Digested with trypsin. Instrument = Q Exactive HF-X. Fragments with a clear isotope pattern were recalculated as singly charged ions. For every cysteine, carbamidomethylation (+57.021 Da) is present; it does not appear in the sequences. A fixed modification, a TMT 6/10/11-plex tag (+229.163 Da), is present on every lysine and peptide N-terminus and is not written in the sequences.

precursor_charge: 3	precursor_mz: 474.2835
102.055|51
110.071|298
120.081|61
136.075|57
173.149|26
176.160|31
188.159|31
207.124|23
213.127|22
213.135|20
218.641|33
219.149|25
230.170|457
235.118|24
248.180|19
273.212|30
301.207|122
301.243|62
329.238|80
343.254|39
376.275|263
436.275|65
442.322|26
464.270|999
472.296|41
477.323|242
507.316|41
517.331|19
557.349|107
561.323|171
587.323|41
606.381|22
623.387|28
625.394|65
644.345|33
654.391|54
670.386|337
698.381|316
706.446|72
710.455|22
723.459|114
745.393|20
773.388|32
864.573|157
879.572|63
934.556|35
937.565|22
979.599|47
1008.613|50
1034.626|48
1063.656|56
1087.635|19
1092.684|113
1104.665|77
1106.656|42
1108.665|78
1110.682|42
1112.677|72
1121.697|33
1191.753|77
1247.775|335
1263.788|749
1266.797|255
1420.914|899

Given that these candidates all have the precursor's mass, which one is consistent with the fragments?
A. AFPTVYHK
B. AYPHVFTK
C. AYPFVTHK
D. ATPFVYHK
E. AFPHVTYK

B, namely AYPHVFTK.

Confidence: confident
Assigned peaks: immonium H at 110.071 | immonium F at 120.081 | immonium Y at 136.075 | tag ion at 230.170 | a1 at 273.212 | b1 at 301.207 | y1 at 376.275 | a2 at 436.275 | b2 at 464.270 | y2 at 477.323 | b3 at 561.323 | y3-H2O at 606.381 | a4 at 670.386 | b4 at 698.381 | y4 at 723.459